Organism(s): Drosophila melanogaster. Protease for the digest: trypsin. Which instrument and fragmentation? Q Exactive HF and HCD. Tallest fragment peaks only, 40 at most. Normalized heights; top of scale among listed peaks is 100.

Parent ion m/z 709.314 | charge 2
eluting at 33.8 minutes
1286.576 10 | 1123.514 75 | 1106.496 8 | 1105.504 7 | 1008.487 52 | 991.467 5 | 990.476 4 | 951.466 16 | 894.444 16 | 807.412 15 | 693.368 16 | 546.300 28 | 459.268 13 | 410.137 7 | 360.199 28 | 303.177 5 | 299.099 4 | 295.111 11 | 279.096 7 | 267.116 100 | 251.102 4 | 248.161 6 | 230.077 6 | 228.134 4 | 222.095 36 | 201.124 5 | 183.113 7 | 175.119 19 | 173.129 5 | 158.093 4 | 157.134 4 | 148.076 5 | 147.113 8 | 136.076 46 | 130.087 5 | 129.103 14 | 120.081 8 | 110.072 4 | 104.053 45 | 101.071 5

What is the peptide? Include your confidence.
MYDGGSNFSVGQR
Estimated confidence: 0.99
Runners-up: n/a

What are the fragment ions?
ion	m/z
imm. Q	101.071
imm. M	104.053
imm. F	120.081
imm. Y	136.076
y1-NH3	158.093
y1	175.119
int DGG	230.077
int YD-CO	251.102
a2	267.116
int YD	279.096
b2	295.111
y2	303.177
y3	360.199
b3	410.137
y4	459.268
y5	546.300
y6	693.368
y7	807.412
y8	894.444
y9	951.466
y10-H2O	990.476
y10-NH3	991.467
y10	1008.487
y11-H2O	1105.504
y11-NH3	1106.496
y11	1123.514
y12	1286.576

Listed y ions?
y1, y2, y3, y4, y5, y6, y7, y8, y9, y10, y11 and y12.

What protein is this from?
LD17001p (rdog, Q961D3), residues 1227 to 1239.